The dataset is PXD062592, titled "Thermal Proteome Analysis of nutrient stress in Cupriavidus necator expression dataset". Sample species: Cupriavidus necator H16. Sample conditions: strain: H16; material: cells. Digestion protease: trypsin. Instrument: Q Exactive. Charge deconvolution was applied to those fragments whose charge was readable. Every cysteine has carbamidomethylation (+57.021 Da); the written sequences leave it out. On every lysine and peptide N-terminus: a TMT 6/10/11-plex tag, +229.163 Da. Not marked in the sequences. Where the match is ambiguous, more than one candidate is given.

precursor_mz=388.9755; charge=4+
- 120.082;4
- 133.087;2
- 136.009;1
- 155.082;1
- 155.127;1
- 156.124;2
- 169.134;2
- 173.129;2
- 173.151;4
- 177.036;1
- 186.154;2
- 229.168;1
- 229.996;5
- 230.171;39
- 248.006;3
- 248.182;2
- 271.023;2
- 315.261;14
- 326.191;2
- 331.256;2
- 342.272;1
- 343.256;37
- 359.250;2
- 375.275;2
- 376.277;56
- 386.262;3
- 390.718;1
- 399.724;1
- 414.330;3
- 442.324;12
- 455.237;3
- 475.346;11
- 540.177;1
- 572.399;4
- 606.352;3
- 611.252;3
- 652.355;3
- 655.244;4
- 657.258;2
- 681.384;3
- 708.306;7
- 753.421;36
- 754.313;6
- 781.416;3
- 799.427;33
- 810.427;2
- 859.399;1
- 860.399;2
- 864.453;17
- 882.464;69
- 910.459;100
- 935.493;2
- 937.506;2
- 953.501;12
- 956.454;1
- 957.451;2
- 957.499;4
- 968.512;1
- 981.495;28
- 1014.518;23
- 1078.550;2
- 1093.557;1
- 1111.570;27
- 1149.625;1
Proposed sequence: LVPGFEAPVK + a calcium ion in place of two protons (+37.947 Da) (site open)
Estimated confidence: very likely
Could also be: nothing close
Organism: Cupriavidus necator | Precursor neutral mass: 1551.873 Da
Interpreted peaks:
120.08: imm F
155.08: internal PG
230.17: intact tag
315.26: a(1)
343.26: b(1)
359.25: y(1)-NH3
376.28: y(1)
414.33: a(2)
442.32: b(2)
475.35: y(2)
540.18: internal PGFE(ca)A
572.40: y(3)
810.43: y(5)
882.46: a(6)
910.46: b(6)
953.50: a(7)
957.50: y(6)
981.50: b(7)
1014.52: y(7)
1078.55: b(8)
1093.56: y(8)-H2O
1111.57: y(8)